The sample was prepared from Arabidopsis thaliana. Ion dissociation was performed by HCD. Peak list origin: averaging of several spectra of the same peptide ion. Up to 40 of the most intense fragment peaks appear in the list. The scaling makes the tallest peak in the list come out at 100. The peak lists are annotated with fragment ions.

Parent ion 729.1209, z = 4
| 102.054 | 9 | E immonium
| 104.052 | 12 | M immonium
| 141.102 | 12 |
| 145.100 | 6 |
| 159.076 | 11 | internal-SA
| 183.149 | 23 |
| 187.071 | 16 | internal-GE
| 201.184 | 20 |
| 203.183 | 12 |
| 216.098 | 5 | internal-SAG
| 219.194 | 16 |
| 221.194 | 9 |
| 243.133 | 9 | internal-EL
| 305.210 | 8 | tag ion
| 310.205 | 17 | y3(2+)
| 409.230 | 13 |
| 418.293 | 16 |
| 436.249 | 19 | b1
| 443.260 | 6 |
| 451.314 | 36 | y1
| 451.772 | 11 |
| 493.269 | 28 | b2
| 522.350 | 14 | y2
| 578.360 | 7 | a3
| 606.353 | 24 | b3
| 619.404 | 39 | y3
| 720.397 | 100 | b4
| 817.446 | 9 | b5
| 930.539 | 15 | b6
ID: (itraq8)-MGINPIMMSAGELESGN(deam)AGEPAK(itraq8)
Est. probability: 0.90
Modifications: an iTRAQ 8-plex tag on the N-terminus, deamidation on N17 and an iTRAQ 8-plex tag on K23 | Explained intensity: 73% | Backbone bonds with an ion: 9 of 22 | Source protein: Ribulose bisphosphate carboxylase/oxygenase activase, chloroplastic (RCA, P10896) | Residues: 182-204 | Protein's organism: Arabidopsis thaliana | Residues whose order the peaks leave open: M7-E20